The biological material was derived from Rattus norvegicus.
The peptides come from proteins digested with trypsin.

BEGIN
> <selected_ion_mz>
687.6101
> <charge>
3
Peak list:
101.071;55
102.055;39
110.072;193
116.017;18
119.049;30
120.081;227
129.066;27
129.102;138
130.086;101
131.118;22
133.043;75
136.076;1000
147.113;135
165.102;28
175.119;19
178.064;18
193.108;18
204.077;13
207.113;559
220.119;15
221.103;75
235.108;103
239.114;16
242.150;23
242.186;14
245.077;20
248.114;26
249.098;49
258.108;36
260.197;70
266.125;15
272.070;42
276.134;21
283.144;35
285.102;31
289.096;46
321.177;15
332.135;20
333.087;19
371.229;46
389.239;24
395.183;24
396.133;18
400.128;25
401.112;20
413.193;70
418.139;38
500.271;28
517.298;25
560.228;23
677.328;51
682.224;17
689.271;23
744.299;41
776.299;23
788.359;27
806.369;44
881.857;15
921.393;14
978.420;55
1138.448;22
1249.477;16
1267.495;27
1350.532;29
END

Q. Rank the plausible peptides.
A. AYFQHM[+15.9949]EC[+57.0215]GDEC[+57.0215]QELK
Confidence: 98%

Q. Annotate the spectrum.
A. 101.071 (immonium Q), 102.055 (immonium E), 110.072 (immonium H), 120.081 (immonium F), 129.102 (y1-H2O+), 130.086 (y1-NH3+), 133.043 (immonium C(cam)), 136.076 (immonium Y), 147.113 (y1+), 207.113 (a2+), 235.108 (b2+), 242.186 (y2-H2O+), 245.077 (int DE), 258.108 (int QE), 260.197 (y2+), 266.125 (int QH), 276.134 (int FQ), 285.102 (int HM[+15.9949]), 289.096 (int C[+57.0215]Q), 333.087 (int C[+57.0215]GD), 371.229 (y3-H2O+), 389.239 (y3+), 400.128 (int EC[+57.0215]Q-H2O), 413.193 (int FQH), 418.139 (int EC[+57.0215]Q), 500.271 (y4-NH3+), 517.298 (y4+), 560.228 (int FQHM[+15.9949]), 677.328 (y5+), 744.299 (y12-CH4SO++), 776.299 (y12++), 788.359 (y6-H2O+), 806.369 (y6+), 921.393 (y7+), 978.420 (y8+), 1138.448 (y9+), 1249.477 (y10-H2O+), 1267.495 (y10+), 1350.532 (y11-CH4SO+)

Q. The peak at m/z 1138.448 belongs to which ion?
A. m/z 1138.448 is labelled y9+, which refers to the last 9 residues (CGDECQELK), charge 1+.

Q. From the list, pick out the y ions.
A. y1, y2, y3, y4, y5, y6, y7, y8, y9, y10 and y12.